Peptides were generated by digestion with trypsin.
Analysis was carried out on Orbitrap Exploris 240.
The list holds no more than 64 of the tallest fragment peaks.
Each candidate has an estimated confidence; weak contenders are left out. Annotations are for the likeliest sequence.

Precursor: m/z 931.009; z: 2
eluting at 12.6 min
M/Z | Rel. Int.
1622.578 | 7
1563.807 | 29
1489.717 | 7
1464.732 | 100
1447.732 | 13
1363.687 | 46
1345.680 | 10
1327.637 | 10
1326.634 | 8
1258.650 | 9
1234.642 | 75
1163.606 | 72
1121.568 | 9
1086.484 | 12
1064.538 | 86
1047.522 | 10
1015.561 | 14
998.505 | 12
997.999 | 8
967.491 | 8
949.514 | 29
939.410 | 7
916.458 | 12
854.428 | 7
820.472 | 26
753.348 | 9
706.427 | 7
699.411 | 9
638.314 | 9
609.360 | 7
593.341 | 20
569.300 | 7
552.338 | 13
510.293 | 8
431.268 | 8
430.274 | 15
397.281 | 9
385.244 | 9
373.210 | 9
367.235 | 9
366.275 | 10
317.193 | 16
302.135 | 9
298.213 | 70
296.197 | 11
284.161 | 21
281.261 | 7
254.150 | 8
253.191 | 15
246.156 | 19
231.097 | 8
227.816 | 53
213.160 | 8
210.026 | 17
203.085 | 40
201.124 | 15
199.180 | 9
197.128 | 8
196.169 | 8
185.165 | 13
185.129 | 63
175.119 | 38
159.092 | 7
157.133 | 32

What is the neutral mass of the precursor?
Multiplying (m/z − 1.00728) by 2 gives a neutral mass of 1860.003 Da.

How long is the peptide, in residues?
17 residues.

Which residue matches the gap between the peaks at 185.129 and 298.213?
Measured gap 113.084 versus residue mass 113.084: a match to leucine or isoleucine (L/I).

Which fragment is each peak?
y1	175.119
y2	246.156
y3	317.193
y4	430.274
y5	593.341
y6	706.427
y7	820.472
y8	949.514
y9	1064.538
y10	1163.606
y11	1234.642
y12	1363.687
y13	1464.732
y14	1563.807
b2	185.129
b3	298.213
b4	397.281
y12-H2O	1345.680
b6-H2O	609.360
a2	157.133
internal IV-CO	185.165
internal VT	201.124
internal IV	213.160
internal TE	231.097
internal TEA	302.135

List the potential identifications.
ALIVTEAVDENLYLAAR
Match confidence: 0.99
Runners-up: none close

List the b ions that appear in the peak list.
b2, b3 and b4.

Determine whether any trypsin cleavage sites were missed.
Zero.